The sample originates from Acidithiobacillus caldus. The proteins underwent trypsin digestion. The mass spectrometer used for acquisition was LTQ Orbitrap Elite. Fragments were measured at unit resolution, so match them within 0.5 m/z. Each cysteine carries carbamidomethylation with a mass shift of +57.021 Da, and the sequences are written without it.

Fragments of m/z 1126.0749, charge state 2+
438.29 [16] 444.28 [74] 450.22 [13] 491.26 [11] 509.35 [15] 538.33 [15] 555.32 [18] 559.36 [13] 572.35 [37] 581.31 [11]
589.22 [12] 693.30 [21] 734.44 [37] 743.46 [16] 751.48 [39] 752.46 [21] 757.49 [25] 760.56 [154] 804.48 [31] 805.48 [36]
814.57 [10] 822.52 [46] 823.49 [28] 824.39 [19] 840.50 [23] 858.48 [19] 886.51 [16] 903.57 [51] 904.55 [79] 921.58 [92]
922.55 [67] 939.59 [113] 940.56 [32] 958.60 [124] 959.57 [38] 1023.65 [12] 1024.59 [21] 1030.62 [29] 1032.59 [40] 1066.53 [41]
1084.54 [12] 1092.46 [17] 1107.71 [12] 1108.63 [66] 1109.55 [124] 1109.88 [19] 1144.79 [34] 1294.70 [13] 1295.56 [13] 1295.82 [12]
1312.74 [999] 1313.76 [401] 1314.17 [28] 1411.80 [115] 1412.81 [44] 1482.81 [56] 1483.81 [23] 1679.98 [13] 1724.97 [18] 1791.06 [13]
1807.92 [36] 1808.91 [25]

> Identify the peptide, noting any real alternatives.
STPVAANQAVPANATTNAGAPATR
Assignment confidence: 0.99

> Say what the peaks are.
y4: 444.28
y6: 572.35
y8: 757.49
y9: 858.48
y10: 959.57
y11: 1030.62
y14: 1312.74
y15: 1411.80
y16: 1482.81
b10: 939.59
b20: 1807.92
y14-H2O: 1294.70
b5-H2O: 438.29
b6-H2O: 509.35
b8-H2O: 751.48
b9-H2O: 822.52
b10-H2O: 921.58
b10 M+1: 940.56
y14-H2O M+1: 1295.56
y14 M+1: 1313.76
y15 M+1: 1412.81
y16 M+1: 1483.81
b20 M+1: 1808.91

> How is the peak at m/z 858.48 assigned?
m/z 858.48 is y9: the last 9 residues (TNAGAPATR), charge 1+.

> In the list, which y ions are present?
y4, y6, y8, y9, y10, y11, y14, y15 and y16.